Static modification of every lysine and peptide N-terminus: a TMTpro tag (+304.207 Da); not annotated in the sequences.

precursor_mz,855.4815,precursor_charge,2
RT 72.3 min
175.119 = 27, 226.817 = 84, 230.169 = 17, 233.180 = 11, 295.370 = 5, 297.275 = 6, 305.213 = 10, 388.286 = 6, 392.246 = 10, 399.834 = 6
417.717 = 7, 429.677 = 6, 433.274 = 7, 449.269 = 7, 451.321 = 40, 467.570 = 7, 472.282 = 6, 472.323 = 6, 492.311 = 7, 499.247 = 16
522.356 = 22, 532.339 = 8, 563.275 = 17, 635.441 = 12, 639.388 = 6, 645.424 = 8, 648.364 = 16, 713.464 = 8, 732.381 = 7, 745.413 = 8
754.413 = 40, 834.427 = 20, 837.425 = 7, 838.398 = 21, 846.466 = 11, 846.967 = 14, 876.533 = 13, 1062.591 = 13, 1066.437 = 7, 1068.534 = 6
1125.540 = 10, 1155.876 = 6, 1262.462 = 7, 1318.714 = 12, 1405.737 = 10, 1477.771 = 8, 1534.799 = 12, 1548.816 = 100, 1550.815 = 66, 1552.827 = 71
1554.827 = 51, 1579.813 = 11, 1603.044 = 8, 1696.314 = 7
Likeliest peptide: SGAQGEYAGLLAIR - 0.99
PTMs: only the fixed ones | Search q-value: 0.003
Matched peaks:
175.119 = 27 "y1", 226.817 = 84 "none", 230.169 = 17 "none", 233.180 = 11 "none", 295.370 = 5 "none", 297.275 = 6 "none", 305.213 = 10 "intact tag", 388.286 = 6 "none", 392.246 = 10 "b1", 399.834 = 6 "none"
417.717 = 7 "none", 429.677 = 6 "none", 433.274 = 7 "none", 449.269 = 7 "b2", 451.321 = 40 "none", 467.570 = 7 "none", 472.282 = 6 "none", 472.323 = 6 "y4", 492.311 = 7 "a3", 499.247 = 16 "none"
522.356 = 22 "none", 532.339 = 8 "none", 563.275 = 17 "none", 635.441 = 12 "none", 639.388 = 6 "none", 645.424 = 8 "none", 648.364 = 16 "b4", 713.464 = 8 "y7", 732.381 = 7 "none", 745.413 = 8 "none"
754.413 = 40 "none", 834.427 = 20 "b6", 837.425 = 7 "none", 838.398 = 21 "none", 846.466 = 11 "precursor-H2O²⁺", 846.967 = 14 "precursor-NH3²⁺", 876.533 = 13 "y8", 1062.591 = 13 "y10", 1066.437 = 7 "none", 1068.534 = 6 "b8"
1125.540 = 10 "b9", 1155.876 = 6 "none", 1262.462 = 7 "none", 1318.714 = 12 "y13", 1405.737 = 10 "b12-NH3", 1477.771 = 8 "none", 1534.799 = 12 "none", 1548.816 = 100 "none", 1550.815 = 66 "none", 1552.827 = 71 "none"
1554.827 = 51 "none", 1579.813 = 11 "none", 1603.044 = 8 "none", 1696.314 = 7 "none"

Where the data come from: Peptides were produced with trypsin as the protease. Data were collected on Orbitrap Fusion Lumos.